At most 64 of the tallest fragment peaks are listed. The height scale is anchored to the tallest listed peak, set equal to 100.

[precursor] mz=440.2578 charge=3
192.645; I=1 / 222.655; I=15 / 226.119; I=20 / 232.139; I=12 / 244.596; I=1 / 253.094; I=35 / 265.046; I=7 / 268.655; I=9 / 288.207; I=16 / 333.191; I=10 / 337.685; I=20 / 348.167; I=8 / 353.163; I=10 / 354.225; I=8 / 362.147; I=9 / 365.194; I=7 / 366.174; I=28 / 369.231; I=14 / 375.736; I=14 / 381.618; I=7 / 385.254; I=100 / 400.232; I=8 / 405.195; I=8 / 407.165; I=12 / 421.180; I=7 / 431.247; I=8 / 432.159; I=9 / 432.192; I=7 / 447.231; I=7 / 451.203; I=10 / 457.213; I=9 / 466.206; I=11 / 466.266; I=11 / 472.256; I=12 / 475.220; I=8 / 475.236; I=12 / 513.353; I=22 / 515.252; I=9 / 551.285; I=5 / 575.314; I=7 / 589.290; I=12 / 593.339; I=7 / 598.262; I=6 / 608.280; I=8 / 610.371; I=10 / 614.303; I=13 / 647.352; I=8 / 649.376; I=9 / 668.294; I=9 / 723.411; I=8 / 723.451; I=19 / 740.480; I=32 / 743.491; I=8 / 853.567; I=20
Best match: NVDHILNKPIR
Posterior probability: 0.99
Modified residues: none | Formula: C58H99N19O16 | Explained intensity: 36% | Bonds covered: 5 of 10 | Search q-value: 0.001 | Protein: DNA-directed RNA polymerase III subunit 2 (NRPC2, F4KD38)
Matched peaks:
* 288.207 = y2
* 385.254 = y3
* 513.353 = y4
* 740.480 = y6
* 853.567 = y7
* 466.206 = b4
* 610.371 = y5-NH3
* 723.451 = y6-NH3
* 337.685 = b6-H2O^2

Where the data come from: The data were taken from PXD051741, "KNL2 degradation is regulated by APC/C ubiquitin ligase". The biological source of the sample is Arabidopsis thaliana. enzyme=trypsin. Spectra from maXis.